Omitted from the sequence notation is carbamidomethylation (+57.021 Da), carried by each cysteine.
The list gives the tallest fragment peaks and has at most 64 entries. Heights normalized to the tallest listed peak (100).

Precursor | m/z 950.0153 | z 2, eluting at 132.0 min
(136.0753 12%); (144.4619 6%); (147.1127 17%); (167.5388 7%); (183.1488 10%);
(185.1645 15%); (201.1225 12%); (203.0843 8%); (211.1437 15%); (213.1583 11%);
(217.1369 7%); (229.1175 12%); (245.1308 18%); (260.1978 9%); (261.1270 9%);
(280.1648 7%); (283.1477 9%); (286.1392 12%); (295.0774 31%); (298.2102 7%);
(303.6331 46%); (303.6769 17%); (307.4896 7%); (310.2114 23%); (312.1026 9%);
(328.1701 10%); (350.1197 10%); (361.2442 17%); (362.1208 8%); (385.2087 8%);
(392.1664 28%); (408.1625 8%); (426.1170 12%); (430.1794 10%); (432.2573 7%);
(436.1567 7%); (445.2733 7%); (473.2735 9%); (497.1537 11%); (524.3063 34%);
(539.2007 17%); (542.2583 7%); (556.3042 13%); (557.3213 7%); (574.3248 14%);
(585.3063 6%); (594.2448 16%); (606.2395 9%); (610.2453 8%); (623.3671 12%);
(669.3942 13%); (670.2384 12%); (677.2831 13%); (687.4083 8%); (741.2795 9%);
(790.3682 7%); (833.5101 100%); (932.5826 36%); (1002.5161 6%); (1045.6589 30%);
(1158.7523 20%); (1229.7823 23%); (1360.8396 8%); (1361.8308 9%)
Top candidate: MLM(+15.99)M(+15.99)MALLVPLVYTIK [60%]; alternatively M(+15.99)LMM(+15.99)MALLVPLVYTIK [30%]; alternatively M(+15.99)LM(+15.99)MMALLVPLVYTIK [10%]
Same sequence; the site is what is uncertain.
Observed mass: 1898.016 Da
Peak assignments (best match):
(136.0753 12%) [Y immonium]; (144.4619 6%) [n/a]; (147.1127 17%) [y1]; (167.5388 7%) [n/a]; (183.1488 10%) [internal PL-CO];
(185.1645 15%) [internal LV-CO]; (201.1225 12%) [n/a]; (203.0843 8%) [internal MA]; (211.1437 15%) [internal PL]; (213.1583 11%) [internal LV];
(217.1369 7%) [a2]; (229.1175 12%) [n/a]; (245.1308 18%) [b2]; (260.1978 9%) [y2]; (261.1270 9%) [internal LM(+15.99)];
(280.1648 7%) [n/a]; (283.1477 9%) [n/a]; (286.1392 12%) [n/a]; (295.0774 31%) [internal M(+15.99)M(+15.99)]; (298.2102 7%) [internal ALL];
(303.6331 46%) [n/a]; (303.6769 17%) [n/a]; (307.4896 7%) [n/a]; (310.2114 23%) [internal LVP]; (312.1026 9%) [n/a];
(328.1701 10%) [b3-CH4SO]; (350.1197 10%) [internal M(+15.99)MA]; (361.2442 17%) [y3]; (362.1208 8%) [n/a]; (385.2087 8%) [n/a];
(392.1664 28%) [b3]; (408.1625 8%) [internal LM(+15.99)M(+15.99)]; (426.1170 12%) [internal M(+15.99)M(+15.99)M]; (430.1794 10%) [n/a]; (432.2573 7%) [n/a];
(436.1567 7%) [n/a]; (445.2733 7%) [n/a]; (473.2735 9%) [internal PLVY]; (497.1537 11%) [internal M(+15.99)M(+15.99)MA]; (524.3063 34%) [y4];
(539.2007 17%) [b4]; (542.2583 7%) [n/a]; (556.3042 13%) [n/a]; (557.3213 7%) [n/a]; (574.3248 14%) [internal PLVYT];
(585.3063 6%) [n/a]; (594.2448 16%) [n/a]; (606.2395 9%) [b5-CH4SO]; (610.2453 8%) [n/a]; (623.3671 12%) [y5];
(669.3942 13%) [n/a]; (670.2384 12%) [b5]; (677.2831 13%) [b6-CH4SO]; (687.4083 8%) [internal PLVYTI]; (741.2795 9%) [b6];
(790.3682 7%) [b7-CH4SO]; (833.5101 100%) [y7]; (932.5826 36%) [y8]; (1002.5161 6%) [b9-CH4SO]; (1045.6589 30%) [y9];
(1158.7523 20%) [y10]; (1229.7823 23%) [y11]; (1360.8396 8%) [y12]; (1361.8308 9%) [n/a]

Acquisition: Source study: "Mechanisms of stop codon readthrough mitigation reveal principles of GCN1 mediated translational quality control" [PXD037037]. Organisms in this study: Caenorhabditis elegans and Homo sapiens. Protease for the digest: trypsin. Measured on Q Exactive HF (HCD).